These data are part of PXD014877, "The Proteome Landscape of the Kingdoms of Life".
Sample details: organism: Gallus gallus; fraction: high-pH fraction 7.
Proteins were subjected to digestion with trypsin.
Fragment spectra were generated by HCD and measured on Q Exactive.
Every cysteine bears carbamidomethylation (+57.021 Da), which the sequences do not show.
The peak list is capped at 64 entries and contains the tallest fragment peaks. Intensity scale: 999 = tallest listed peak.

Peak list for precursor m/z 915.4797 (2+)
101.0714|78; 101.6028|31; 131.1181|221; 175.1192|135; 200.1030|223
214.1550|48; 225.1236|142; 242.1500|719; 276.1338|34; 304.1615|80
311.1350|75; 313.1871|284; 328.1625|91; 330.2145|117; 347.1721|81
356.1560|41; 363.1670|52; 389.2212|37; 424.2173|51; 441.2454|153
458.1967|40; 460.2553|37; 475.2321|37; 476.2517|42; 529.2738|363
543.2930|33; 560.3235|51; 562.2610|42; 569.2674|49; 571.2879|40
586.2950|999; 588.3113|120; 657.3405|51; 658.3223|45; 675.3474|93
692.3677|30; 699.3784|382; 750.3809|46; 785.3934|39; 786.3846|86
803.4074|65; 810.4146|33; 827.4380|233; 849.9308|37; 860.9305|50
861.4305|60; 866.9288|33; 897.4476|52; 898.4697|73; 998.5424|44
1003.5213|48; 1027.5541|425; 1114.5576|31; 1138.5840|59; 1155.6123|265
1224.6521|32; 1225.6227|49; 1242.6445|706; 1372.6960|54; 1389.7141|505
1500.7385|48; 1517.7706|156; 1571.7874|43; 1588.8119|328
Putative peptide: LQAQFSQLSQLGPQER
Confidence in the match: very strong, 99%
Modified residues: none
Elemental formula: C79H128N24O26
Calculated mass: 1828.9432 Da
Matched intensity: 89%
Bonds covered: 12 of 15
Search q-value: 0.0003
Observed mass: 1828.945 Da
Residues whose order the peaks leave open: L1-Q2, L8-S9, P13-Q14
Matched peaks:
- 175.12: y1
- 304.16: y2
- 529.27: y4
- 586.30: y5
- 699.38: y6
- 827.44: y7
- 1027.55: y9
- 1155.61: y10
- 1242.64: y11
- 1389.71: y12
- 1517.77: y13
- 1588.81: y14
- 242.15: b2
- 313.19: b3
- 441.25: b4
- 588.31: b5
- 675.35: b6
- 803.41: b7
- 1003.52: b9
- 569.27: y5-NH3
- 810.41: y7-NH3
- 897.45: y8-NH3
- 1138.58: y10-NH3
- 1225.62: y11-NH3
- 1372.70: y12-NH3
- 1500.74: y13-NH3
- 750.38: y13-H2O++
- 1571.79: y14-NH3
- 849.93: y15-H2O++
- 225.12: b2-NH3
- 424.22: b4-NH3
- 571.29: b5-NH3
- 657.34: b6-H2O
- 658.32: b6-NH3
- 785.39: b7-H2O
- 786.38: b7-NH3
- 1114.56: b10-NH3
- 214.16: a2
- 560.32: a5
- 200.10: int QA
- 276.13: int QF
- 328.16: int QAQ
- 347.17: int AQF
- 363.17: int QFS
- 475.23: int QAQF
- 476.25: int FSQL
- 101.07: immonium Q